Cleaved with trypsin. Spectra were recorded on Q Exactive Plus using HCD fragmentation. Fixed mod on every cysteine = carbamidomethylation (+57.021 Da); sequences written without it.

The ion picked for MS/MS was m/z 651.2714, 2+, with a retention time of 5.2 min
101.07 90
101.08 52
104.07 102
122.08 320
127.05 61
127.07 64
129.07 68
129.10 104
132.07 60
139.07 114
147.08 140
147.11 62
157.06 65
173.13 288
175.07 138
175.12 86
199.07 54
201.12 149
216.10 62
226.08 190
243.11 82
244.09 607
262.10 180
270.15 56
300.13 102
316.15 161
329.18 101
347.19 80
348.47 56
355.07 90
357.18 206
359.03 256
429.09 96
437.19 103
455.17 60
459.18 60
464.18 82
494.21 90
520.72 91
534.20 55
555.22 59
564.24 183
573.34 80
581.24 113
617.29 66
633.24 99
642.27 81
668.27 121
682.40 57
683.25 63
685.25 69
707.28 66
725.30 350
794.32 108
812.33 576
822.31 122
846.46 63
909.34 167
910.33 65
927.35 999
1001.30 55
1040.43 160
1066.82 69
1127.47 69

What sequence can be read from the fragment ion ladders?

Converting the precursor at m/z 651.2714 (2+) to neutral mass gives 1300.528 Da.

y series | from C-terminus | start H2O + H+ (19.018):
y2 243.11: +224.09 = maybe H + S; order not shown
y3 300.13: +57.02 = G
y4 437.19: +137.06 = H
y5 494.21: +57.02 = G
y6 581.24: +87.03 = S
y7 668.27: +87.03 = S
y8 725.30: +57.03 = G
y9 812.33: +87.03 = S
y10 927.35: +115.02 = D
y11 1040.43: +113.08 = L/I
y12 1127.47: +87.04 = S
How far from the last y ion to MH+? 174.07 = a mass that would fit S + S

Reading the b ions from the N-terminus, with a proton (1.007) as the start:
b2 175.07: +174.06 = a mass that would fit S + S
b3 262.10: +87.03 = S

So far the sequence reads <gap 174.06>SLDSGSSGHG<gap 224.09>, with masses in place of the unread parts. Mass does not tell L from I, so L stands for either.

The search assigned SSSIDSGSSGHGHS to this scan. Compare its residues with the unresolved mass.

174.06 = SS (calculated 174.064)
224.09 = HS (calculated 224.091)
Calculated mass 1300.528 Da; observed 1300.528 Da.

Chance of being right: 0.99
Peak identities: 927.35 [y10] | 244.09 [b3-18] | 812.33 [y9] | 725.30 [y8] | 173.13 [internal-SI-28] | 357.18 [b4-18] | 564.24 [y12^2+] | 262.10 [b3] | 909.34 [y10-18] | 316.15 [internal-SID] | 1040.43 [y11] | 201.12 [internal-SI] | 147.08 [a2] | 175.07 [b2] | 668.27 [y7] | 581.24 [y6] | 794.32 [y9-18] | 437.19 [y4] | 300.13 [y3] | 520.72 [y11^2+] | 494.21 [y5] | 243.11 [y2] | 464.18 [y10^2+] | 642.27 [parent-18^2+] | 1127.47 [y12] | 707.28 [y8-18] | 157.06 [b2-18] | 455.17 [y10-18^2+]